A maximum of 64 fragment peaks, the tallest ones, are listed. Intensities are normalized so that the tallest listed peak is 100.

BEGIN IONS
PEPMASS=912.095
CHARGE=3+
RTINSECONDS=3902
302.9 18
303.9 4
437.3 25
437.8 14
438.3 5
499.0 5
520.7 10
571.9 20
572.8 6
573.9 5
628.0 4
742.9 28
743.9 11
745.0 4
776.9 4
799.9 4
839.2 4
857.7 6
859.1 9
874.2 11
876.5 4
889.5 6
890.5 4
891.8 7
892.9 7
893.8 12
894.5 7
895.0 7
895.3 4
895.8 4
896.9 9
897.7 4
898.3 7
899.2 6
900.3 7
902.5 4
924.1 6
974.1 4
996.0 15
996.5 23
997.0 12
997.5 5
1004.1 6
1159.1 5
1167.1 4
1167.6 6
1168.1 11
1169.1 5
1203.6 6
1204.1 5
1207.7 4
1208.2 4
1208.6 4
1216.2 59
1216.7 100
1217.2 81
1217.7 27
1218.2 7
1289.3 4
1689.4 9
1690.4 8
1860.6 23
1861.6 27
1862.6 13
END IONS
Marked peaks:
y(2) 302.9
y(7)++ 437.8
b(3) 499.0
b(4) 628.0
b(5) 742.9
b(5) isotope 743.9
b(7)-H2O 839.2
y(7) 874.2
y(17)++ 996.5
b(8) 1004.1
y(20)++ 1168.1
y(21)++ 1203.6
b(20)++ 1216.7
b(15) 1860.6
b(15) isotope 1861.6
What it could be:
1) (+229.16)-VAVEDGGFYTC(+57.02)VAFN(+0.98)GQDRDQR [95%]
Mods: a TMT 6/10/11-plex tag on the N-terminus, carbamidomethylation on C11 and deamidation on N15
Calculated mass: 2733.2656 Da
Share of listed intensity explained: 37%
Species: Homo sapiens
Precursor neutral mass: 2733.263 Da
Order not shown by the fragments: G6-F8, Y9-N15, G16-D20, Q21-R22

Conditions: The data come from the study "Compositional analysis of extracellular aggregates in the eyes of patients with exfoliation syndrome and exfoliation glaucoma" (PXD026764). Organism: Homo sapiens. Lens capsule and aqueous humor from cataract surgery patients with exfoliation syndrome or exfoliation glaucoma were compared with cataract controls using TMT proteomics. The aim was to define the composition of exfoliation material and find biomarkers. Experimental condition: material: lens capsule; fraction: 21% acetonitrile elution step. The protease used was trypsin. The instrument was Orbitrap Fusion, and the fragmentation method was CID. Fragments were measured at unit resolution, so match them within 0.5 m/z.